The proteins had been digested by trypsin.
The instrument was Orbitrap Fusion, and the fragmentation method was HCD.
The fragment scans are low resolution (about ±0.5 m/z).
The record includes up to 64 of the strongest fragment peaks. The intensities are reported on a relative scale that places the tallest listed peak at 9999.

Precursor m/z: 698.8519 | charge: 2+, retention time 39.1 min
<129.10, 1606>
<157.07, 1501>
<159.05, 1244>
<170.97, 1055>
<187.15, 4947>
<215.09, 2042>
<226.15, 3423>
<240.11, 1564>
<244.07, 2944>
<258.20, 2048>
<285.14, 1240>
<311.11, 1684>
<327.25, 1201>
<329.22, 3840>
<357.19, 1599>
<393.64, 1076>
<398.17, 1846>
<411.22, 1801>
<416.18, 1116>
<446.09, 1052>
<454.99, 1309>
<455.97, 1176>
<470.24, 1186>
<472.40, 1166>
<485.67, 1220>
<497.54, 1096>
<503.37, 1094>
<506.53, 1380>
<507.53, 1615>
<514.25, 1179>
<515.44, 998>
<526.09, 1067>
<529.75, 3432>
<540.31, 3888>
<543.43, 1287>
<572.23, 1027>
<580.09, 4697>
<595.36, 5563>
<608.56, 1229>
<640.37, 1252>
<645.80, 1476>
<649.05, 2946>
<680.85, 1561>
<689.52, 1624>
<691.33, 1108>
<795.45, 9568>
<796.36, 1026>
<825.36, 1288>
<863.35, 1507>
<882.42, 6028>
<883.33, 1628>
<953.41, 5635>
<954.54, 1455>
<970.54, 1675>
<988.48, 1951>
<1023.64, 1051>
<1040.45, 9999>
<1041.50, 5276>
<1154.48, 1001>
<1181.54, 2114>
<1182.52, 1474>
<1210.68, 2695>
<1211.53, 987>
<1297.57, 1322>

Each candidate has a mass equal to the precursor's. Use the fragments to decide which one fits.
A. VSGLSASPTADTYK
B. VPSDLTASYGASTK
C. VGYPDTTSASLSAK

A
The number of matched b and y ions is 14 for A, 3 for B and 3 for C.

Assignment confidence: 99%
What each peak is: y1-H2O at 129.10, a2 at 159.05, b2 at 187.15, b3-H2O at 226.15, b3 at 244.07, a4 at 329.22, b4 at 357.19, y7++ at 398.17, y3 at 411.22, a5 at 416.18, y7 at 795.45, y7 isotope at 796.36, y8 at 882.42, y8 isotope at 883.33, y9 at 953.41, y9 isotope at 954.54, y10 at 1040.45, y10 isotope at 1041.50, y12 at 1210.68, y12 isotope at 1211.53, y13 at 1297.57